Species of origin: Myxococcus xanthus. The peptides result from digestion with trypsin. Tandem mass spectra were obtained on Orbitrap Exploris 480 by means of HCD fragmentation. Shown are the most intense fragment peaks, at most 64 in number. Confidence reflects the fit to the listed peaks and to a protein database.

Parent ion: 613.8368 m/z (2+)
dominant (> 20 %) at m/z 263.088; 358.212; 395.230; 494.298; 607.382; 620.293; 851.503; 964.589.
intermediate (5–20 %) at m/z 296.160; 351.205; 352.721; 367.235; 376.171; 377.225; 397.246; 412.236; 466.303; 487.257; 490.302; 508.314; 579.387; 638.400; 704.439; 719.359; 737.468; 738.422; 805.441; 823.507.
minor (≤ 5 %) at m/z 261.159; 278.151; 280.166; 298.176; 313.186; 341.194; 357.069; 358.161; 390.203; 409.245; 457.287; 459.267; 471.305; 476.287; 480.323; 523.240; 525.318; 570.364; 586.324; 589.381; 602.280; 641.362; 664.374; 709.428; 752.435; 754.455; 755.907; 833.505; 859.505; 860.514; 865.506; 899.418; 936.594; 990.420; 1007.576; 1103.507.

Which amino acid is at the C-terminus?
That is aspartate (D).

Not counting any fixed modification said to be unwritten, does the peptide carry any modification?
Modifications to report: none.

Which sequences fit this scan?
* IPPTVVPFLED (prob. 0.99)

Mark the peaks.
internal FL at 261.159 | y2 at 263.088 | internal PPT-H2O at 278.151 | internal PTV-H2O at 280.166 | internal PPT at 296.160 | internal PTV at 298.176 | y3-H2O at 358.161 | internal PFL at 358.212 | y3 at 376.171 | internal FLE at 390.203 | internal PPTV at 395.230 | internal PTVV at 397.246 | b4 at 409.245 | internal PFLE at 487.257 | b5-H2O at 490.302 | internal PPTVV at 494.298 | b5 at 508.314 | y4 at 523.240 | a6 at 579.387 | y5-H2O at 602.280 | b6 at 607.382 | y5 at 620.293 | internal PTVVPF at 641.362 | b7 at 704.439 | y6 at 719.359 | a8 at 823.507 | b8 at 851.503 | a9 at 936.594 | b9 at 964.589

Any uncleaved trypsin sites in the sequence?
No missed cleavages.

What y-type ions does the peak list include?
y2, y3, y4, y5 and y6.

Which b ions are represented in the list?
b4, b5, b6, b7, b8 and b9.

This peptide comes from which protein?
HEAT repeat domain-containing protein (Q8KRC8), residues 153 to 163.